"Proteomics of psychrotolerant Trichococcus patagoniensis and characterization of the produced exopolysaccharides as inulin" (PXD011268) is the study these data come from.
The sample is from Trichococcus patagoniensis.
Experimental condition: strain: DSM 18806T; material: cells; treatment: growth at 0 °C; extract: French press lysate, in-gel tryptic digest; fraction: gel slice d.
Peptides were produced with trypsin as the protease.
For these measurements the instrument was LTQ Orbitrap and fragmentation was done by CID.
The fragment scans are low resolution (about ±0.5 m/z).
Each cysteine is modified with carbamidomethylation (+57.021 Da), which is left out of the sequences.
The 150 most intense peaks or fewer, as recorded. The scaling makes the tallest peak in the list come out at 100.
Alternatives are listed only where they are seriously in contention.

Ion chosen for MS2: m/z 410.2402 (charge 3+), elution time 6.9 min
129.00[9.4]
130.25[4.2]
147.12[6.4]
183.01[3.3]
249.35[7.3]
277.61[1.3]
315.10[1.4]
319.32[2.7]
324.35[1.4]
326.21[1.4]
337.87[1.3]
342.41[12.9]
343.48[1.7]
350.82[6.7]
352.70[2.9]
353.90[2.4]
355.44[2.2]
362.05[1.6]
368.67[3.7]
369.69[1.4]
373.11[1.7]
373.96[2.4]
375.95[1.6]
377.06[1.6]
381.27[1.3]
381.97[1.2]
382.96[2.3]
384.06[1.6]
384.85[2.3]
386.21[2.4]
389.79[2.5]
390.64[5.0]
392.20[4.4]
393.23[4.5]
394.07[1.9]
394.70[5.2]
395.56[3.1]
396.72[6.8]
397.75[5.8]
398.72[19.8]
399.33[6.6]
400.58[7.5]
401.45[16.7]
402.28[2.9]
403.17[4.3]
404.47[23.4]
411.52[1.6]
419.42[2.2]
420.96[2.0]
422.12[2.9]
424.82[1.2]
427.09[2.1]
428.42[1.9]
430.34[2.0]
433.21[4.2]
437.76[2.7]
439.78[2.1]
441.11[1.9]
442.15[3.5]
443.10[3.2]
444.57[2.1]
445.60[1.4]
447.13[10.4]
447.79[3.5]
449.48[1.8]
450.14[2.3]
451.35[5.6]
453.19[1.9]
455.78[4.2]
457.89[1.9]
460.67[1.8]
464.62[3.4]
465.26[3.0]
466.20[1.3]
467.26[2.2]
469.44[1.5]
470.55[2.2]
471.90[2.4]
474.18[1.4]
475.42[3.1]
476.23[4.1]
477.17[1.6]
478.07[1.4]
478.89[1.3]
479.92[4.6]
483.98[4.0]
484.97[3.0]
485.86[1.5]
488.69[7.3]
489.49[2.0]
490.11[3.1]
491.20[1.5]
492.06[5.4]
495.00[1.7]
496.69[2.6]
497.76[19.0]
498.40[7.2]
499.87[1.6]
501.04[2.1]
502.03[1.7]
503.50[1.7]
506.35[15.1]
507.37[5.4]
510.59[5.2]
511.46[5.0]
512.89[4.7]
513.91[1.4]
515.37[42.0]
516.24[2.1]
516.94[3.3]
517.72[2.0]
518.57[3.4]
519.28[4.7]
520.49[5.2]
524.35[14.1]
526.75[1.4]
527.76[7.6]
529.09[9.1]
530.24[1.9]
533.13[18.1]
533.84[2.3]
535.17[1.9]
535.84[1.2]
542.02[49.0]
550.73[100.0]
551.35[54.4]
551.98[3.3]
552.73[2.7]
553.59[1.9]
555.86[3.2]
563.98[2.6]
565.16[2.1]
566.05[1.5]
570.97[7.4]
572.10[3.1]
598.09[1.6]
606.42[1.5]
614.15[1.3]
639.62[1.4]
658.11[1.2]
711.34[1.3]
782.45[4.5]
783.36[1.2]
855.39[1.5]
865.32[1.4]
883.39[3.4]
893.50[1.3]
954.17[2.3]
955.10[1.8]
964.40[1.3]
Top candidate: KAQSREPITAK, 0.99
Chemical formula: C52H93N17O17
Share of listed intensity explained: 40%
Bonds covered: 4 of 10
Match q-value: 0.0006
From protein: Ribose-phosphate pyrophosphokinase (prs, A0A2T5IPA8)
Protein positions: 106-116
Species: Trichococcus patagoniensis
Neutral mass: 1227.699 Da
Order taken from the database: Q3-E6, P7-A10
Peak labels: 129.00 y1-H2O | 398.72 y7-H2O^2+ or b7^2+ | 404.47 parent-H2O^3+ | 447.13 b8-NH3^2+ or b8-H2O^2+ | 497.76 b9-NH3^2+ or b9-H2O^2+ | 506.35 b9^2+ or y9-H2O^2+ | 515.37 y9^2+ | 529.09 y5 | 530.24 y5 isotope | 533.13 b10-NH3^2+ or b10-H2O^2+ | 542.02 b10^2+ | 550.73 y10^2+